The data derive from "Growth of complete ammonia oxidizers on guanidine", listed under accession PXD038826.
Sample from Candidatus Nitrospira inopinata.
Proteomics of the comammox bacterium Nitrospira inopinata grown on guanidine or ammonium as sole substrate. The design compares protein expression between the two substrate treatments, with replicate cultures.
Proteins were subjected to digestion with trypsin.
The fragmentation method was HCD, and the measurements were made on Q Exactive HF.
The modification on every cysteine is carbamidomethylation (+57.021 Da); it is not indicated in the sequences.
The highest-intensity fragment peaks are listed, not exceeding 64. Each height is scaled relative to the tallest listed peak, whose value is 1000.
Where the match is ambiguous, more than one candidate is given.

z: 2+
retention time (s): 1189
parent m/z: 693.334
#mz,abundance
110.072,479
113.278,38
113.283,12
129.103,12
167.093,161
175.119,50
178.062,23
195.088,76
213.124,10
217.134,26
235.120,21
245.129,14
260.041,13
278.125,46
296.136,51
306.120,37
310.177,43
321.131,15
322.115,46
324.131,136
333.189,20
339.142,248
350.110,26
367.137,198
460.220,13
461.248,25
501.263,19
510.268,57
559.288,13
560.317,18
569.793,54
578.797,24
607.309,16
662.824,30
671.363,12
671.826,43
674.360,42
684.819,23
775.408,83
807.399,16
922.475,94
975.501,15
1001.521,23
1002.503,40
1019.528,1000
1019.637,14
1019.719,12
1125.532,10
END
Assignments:
ion	m/z
y1 +R	175.119
y3 +SA	333.189
y4 +Q	461.248
y5 +V	560.317
y6 +N	674.360
y7 +T	775.408
y8 +F	922.475
y9 +P	1019.528
y9^2	510.268
y10^2 +H	578.797
y11^2 +G	607.309
b3 +(carb)-EGH	367.137
y9-H2O	1001.521
y9-NH3	1002.503
y9-H2O^2	501.263
y10-H2O^2	569.793
a3	339.142
precursor-NH3^2	684.819
int GH-CO	167.093
int GH	195.088
int PF-CO	217.134
int HP	235.120
int PF	245.129
int PFTN	460.220
int PFTNV	559.288
imm. H	110.072
Possible identities: {"(carb)-EGHPFTNVQSAR": "85%"}
Elemental formula: C58H88N20O20
Calculated monoisotopic mass: 1384.6484 Da
Bond coverage: 10 of 11
Organism: Candidatus Nitrospira
Order taken from the database: S10-A11